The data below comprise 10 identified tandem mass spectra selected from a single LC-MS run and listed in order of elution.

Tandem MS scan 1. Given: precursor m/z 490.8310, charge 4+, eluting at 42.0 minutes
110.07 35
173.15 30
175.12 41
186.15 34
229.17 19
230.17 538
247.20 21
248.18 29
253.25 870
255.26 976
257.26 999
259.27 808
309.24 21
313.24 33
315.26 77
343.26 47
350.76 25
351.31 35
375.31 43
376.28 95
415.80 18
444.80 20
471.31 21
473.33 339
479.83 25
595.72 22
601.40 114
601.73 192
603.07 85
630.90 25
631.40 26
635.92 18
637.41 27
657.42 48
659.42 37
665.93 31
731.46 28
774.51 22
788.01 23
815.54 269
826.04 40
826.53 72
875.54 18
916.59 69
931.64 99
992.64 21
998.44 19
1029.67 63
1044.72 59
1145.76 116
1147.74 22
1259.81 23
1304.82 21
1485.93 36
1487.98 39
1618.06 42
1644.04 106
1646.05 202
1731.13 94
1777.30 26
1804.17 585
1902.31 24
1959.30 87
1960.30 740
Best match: [TMT6plex]-IK[TMT6plex]DTITK[TMT6plex]PK[TMT6plex]
Match probability: 99%
Chemical formula: C79[13C]16H166N16[15N]4O22
Calculated mass: 1959.2904 Da
Bonds covered: 8 of 8
Ion assignments: parent at 1960.30, whole tag at 230.17, y2 at 473.33, b3 at 815.54, y6 at 1145.76, y4 at 931.64, y1 at 376.28, a1 at 315.26, b4 at 916.59, b5 at 1029.67, y5 at 1044.72, b1 at 343.26, y8 at 1618.06, b7 at 1487.98, y7++ 13C at 631.40, y7++ at 630.90, b2++ at 350.76, y3++ at 415.80

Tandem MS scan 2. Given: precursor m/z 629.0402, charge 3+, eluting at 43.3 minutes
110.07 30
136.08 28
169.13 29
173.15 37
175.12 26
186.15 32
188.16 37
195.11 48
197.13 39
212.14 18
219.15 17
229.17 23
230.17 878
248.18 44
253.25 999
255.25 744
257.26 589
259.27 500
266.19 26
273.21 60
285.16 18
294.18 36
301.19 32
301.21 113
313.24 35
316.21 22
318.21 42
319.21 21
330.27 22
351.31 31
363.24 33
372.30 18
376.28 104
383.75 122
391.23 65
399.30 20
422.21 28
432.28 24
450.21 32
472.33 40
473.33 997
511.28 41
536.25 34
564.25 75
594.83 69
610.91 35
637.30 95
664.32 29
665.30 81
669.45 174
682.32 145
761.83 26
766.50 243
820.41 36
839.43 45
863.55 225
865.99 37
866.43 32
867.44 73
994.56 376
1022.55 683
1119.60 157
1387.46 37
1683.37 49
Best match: [+229.1629]-AC[+45.9877]NTK[+229.1629]PPPVPK[+229.1629]
Match probability: 90%
Ion assignments: y2 at 473.33, whole tag at 230.17, b5 at 1022.55, a5 at 994.56, y5 at 766.50, y6 at 863.55, y4 at 669.45, b6 at 1119.60, y5++ at 383.75, b1 at 301.21, y1 at 376.28, a4 at 637.30, b4 at 665.30, b3 at 564.25, PPPV internal at 391.23, a1 at 273.21, PPV internal at 294.18, y7++ at 610.91, a3 at 536.25, b2 at 450.21, a2 at 422.21, y6++ at 432.28

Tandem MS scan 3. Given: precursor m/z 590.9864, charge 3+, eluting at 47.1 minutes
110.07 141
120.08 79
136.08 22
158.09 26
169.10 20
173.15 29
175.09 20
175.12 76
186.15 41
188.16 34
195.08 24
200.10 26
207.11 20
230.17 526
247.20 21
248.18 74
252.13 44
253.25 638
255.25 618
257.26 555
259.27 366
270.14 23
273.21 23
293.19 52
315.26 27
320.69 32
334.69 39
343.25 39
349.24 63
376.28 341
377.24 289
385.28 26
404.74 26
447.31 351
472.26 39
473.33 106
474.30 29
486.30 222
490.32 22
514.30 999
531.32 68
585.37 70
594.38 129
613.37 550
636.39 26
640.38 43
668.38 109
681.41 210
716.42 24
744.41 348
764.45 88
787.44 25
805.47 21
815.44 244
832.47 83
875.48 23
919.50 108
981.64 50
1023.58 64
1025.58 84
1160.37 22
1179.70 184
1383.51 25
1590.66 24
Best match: [TMT6plex]-FHVMAQM[Oxidation]SFAK[TMT6plex]
Match probability: 99%
Chemical formula: C75[13C]8H129N17[15N]2O19S2
Calculated mass: 1769.9363 Da
Bonds covered: 10 of 10
Ion assignments: b2 at 514.30, b3 at 613.37, whole tag at 230.17, y2 at 447.31, b4 at 744.41, y1 at 376.28, b1 at 377.24, b5 at 815.44, a2 at 486.30, y4 at 681.41, imm. H at 110.07, y3 at 594.38, y5-CH4SO at 764.45, imm. F at 120.08, a3 at 585.37, a1 at 349.24, b6++ at 472.26, AQ internal at 200.10, a4 at 716.42

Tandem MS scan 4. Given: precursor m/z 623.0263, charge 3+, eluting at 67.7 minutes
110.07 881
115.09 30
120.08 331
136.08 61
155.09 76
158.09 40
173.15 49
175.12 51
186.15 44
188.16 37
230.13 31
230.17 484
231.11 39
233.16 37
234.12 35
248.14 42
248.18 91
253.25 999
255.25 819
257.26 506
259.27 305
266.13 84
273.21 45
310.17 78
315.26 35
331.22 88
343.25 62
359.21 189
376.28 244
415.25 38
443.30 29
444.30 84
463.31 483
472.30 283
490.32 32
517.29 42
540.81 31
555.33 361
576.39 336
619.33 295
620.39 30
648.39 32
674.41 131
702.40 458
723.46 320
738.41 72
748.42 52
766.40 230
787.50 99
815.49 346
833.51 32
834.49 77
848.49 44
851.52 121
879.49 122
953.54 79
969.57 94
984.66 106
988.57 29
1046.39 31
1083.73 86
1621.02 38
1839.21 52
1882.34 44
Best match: [TMT6plex]-EIM[Oxidation]FLHQFLSK[TMT6plex]
Match probability: 99%
Chemical formula: C82[13C]8H141N17[15N]2O21S
Calculated mass: 1866.0479 Da
Bonds covered: 10 of 10
Ion assignments: imm. H at 110.07, whole tag at 230.17, y2 at 463.31, b4-CH4SO at 702.40, b3-CH4SO at 555.33, b5-CH4SO at 815.49, y3 at 576.39, imm. F at 120.08, y4 at 723.46, b3 at 619.33, b2 at 472.30, y1 at 376.28, b4 at 766.40, b1 at 359.21, b5 at 879.49, y5 at 851.52, a1 at 331.22, a2 at 444.30, y5-NH3 at 834.49, a4 at 738.41, y5-H2O at 833.51

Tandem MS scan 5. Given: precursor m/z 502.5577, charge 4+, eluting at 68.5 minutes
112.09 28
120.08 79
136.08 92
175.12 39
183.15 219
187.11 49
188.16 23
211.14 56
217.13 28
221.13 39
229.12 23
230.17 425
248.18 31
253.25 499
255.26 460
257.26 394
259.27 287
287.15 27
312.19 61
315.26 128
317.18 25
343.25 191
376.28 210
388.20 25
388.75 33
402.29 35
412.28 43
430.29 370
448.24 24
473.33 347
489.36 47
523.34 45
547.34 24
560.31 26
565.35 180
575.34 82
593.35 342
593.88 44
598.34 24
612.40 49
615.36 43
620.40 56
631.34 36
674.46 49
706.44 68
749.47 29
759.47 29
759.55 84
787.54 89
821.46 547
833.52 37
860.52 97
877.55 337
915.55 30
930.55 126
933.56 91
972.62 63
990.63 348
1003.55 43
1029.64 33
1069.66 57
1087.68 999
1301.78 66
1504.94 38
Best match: [TMT6plex]-ISYIDVPITFRPK[TMT6plex]
Match probability: 99%
Chemical formula: C90[13C]8H157N19[15N]2O23
Calculated mass: 2006.1970 Da
Bonds covered: 11 of 12
Ion assignments: y7 at 1087.68, b5 at 821.46, whole tag at 230.17, b2 at 430.29, y6 at 990.63, y2 at 473.33, b3 at 593.35, y5 at 877.55, PI-CO internal at 183.15, y1 at 376.28, b1 at 343.25, a3 at 565.35, a1 at 315.26, y5-NH3 at 860.52, imm. Y at 136.08, b3-H2O at 575.34, imm. F at 120.08, b4 at 706.44, y9 at 1301.78, y6-H2O at 972.62, PIT internal at 312.19, PI internal at 211.14, y3-NH3 at 612.40, y8++ at 593.88, b2-H2O at 412.28, PITFR internal at 615.36, a2 at 402.29, y4++ at 388.75, y4-NH3 at 759.47, imm. R-NH3 at 112.09, ID internal at 229.12

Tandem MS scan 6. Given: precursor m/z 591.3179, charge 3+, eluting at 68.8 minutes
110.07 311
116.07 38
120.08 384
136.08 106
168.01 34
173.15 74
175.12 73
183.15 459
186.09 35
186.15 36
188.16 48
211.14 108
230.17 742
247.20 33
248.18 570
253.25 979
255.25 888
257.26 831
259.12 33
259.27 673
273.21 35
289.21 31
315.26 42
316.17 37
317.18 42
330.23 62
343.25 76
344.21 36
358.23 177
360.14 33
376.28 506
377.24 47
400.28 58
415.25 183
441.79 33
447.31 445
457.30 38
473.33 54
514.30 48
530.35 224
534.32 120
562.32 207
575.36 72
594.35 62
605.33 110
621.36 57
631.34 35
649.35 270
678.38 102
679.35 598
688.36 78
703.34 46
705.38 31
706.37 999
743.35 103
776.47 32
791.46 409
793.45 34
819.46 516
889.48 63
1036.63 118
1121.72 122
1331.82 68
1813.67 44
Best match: [+229.1629]-QGFSGLPIC[+45.9877]M[+15.9949]AK[+229.1629]
Match probability: 90%
Ion assignments: b5 at 706.37, whole tag at 230.17, y10++ at 679.35, b6 at 819.46, y1 at 376.28, y2 at 447.31, a6 at 791.46, imm. F at 120.08, b4 at 649.35, y3-CH4SO at 530.35, b3 at 562.32, b2 at 415.25, b1 at 358.23, a3 at 534.32, y4 at 743.35, a5 at 678.38, b5-H2O at 688.36, y6-CH4SO at 889.48, a1 at 330.23, y3 at 594.35, a4 at 621.36, b4-H2O at 631.34, PIC[+45.9877] internal at 360.14

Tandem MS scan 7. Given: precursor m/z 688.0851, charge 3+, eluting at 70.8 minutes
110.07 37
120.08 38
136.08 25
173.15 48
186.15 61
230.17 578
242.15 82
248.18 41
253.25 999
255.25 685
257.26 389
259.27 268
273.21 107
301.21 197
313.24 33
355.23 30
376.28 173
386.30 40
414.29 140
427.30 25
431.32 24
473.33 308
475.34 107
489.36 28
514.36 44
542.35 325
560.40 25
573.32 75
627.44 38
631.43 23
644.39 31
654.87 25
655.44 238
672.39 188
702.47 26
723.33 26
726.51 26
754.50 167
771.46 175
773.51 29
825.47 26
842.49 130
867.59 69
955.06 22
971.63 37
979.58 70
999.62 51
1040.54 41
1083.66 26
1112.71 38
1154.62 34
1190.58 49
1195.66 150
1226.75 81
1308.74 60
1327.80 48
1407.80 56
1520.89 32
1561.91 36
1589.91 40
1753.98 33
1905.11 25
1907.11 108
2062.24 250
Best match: [+229.1629]-ALQLVISEC[+45.9877]K[+229.1629]PK[+229.1629]
Match probability: 90%
Ion assignments: whole tag at 230.17, b3 at 542.35, y2 at 473.33, parent at 2062.24, b4 at 655.44, b1 at 301.21, y1 at 376.28, b5 at 754.50, y6 at 1195.66, b2 at 414.29, a1 at 273.21, y4 at 979.58, b6 at 867.59, y7 at 1308.74, y8 at 1407.80, a3 at 514.36, b10 at 1589.91, a2 at 386.30, a4 at 627.44, a10 at 1561.91, y9 at 1520.89, LQL internal at 355.23, b8 at 1083.66, SEC[+45.9877]K[+229.1629] internal at 723.33, a5 at 726.51, y7++ at 654.87

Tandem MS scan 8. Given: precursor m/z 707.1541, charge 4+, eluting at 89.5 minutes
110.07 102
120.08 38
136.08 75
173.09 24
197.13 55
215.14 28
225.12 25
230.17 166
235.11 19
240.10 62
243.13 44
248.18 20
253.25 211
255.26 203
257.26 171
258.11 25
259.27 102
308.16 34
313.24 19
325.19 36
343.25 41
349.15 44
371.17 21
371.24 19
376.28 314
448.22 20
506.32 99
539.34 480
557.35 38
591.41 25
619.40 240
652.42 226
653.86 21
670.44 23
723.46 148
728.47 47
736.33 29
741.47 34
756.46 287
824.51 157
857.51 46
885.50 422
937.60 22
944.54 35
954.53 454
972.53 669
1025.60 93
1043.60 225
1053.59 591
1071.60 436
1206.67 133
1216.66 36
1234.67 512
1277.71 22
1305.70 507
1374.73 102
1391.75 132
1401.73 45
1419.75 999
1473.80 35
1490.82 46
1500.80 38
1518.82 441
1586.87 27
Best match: [TMT6plex]-LYLHESVYANVLEQLTALYK[TMT6plex]
Match probability: 99%
Chemical formula: C127[13C]8H211N27[15N]2O36
Calculated mass: 2824.5781 Da
Bonds covered: 17 of 19
Ion assignments: b10 at 1419.75, b6 at 972.53, b7-H2O at 1053.59, b8 at 1234.67, b9 at 1305.70, y2 at 539.34, b6-H2O at 954.53, b11 at 1518.82, b7 at 1071.60, b5 at 885.50, y1 at 376.28, b4 at 756.46, b3 at 619.40, y3 at 652.42, a7 at 1043.60, whole tag at 230.17, y5 at 824.51, y4 at 723.46, a8 at 1206.67, a10 at 1391.75, imm. H at 110.07, b2 at 506.32, imm. Y at 136.08, EQ-H2O internal at 240.10, LT-H2O internal at 197.13, a4 at 728.47, a5 at 857.51, a11 at 1490.82, b10-H2O at 1401.73, LE internal at 243.13, YAN internal at 349.15, b1 at 343.25, b11-H2O at 1500.80, b8-H2O at 1216.66, a6 at 944.54, LT internal at 215.14, a3 at 591.41, LE-H2O internal at 225.12, EQ internal at 258.11, TA internal at 173.09, y6 at 937.60, a9 at 1277.71, VYAN internal at 448.22, YA internal at 235.11

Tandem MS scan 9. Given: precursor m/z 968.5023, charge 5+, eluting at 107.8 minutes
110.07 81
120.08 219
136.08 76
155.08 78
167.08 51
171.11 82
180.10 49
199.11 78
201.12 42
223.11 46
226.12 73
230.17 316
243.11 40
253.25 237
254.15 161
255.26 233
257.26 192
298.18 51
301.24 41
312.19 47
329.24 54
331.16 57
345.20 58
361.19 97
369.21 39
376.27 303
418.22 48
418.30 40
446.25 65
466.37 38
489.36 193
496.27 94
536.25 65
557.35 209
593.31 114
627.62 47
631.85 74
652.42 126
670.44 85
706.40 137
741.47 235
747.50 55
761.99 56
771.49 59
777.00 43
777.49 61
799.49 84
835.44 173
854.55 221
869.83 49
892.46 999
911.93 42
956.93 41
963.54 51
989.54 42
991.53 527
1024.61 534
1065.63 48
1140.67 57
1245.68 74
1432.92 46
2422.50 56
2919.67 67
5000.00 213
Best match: [TMT6plex]-DTFLEGVLASLPTLGAGESAFNIHFEWDHEMGIPGAFYIK[TMT6plex]
Match probability: 90%
Chemical formula: C220[13C]8H335N49[15N]2O63S
Calculated mass: 4837.4508 Da
Bonds covered: 12 of 39
Ion assignments: b6 at 892.46, y7 at 1024.61, b7 at 991.53, whole tag at 230.17, y1 at 376.27, imm. F at 120.08, y2 at 489.36, b5 at 835.44, b4 at 706.40, y3 at 652.42, b3 at 593.31, y4 at 799.49, LG internal at 171.11, imm. H at 110.07, PG internal at 155.08, PT internal at 199.11, imm. Y at 136.08, PGA internal at 226.12, b2 at 446.25, PGAFY internal at 536.25, b1 at 345.20, SLP internal at 298.18, a7 at 963.54, LPT internal at 312.19, SL internal at 201.12, ASLP internal at 369.21

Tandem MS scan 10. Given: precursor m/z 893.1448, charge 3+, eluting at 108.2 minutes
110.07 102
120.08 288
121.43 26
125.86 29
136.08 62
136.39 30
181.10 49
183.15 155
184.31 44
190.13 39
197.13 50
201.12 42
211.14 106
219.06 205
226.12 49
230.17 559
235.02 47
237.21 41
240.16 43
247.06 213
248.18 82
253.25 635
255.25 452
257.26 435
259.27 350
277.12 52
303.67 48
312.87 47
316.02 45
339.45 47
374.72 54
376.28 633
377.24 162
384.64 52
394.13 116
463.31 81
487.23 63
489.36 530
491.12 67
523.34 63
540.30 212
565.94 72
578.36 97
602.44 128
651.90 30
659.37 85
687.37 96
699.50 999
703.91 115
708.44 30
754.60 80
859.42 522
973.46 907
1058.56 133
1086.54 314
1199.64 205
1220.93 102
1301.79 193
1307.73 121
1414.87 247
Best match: [+229.1629]-FYFGDNILPC[+45.9877]FESGIPLLK[+229.1629]
Match probability: 90%
Ion assignments: y4 at 699.50, b6 at 973.46, y1 at 376.28, whole tag at 230.17, y2 at 489.36, b5 at 859.42, b7 at 1086.54, imm. F at 120.08, PC[+45.9877] internal at 247.06, b2 at 540.30, PC[+45.9877]-CO internal at 219.06, b1 at 377.24, LP-CO internal at 183.15, y3 at 602.44, PC[+45.9877]F internal at 394.13, LP internal at 211.14, b3 at 687.37, a3 at 659.37, imm. Y at 136.08, FE internal at 277.12

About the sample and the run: organism=Lathyrus oleraceus subsp. oleraceus. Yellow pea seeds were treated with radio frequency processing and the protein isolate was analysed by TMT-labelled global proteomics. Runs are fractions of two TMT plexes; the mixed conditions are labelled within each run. The sample: material: seed protein isolate. enzyme=trypsin. The peptides were measured on Q Exactive.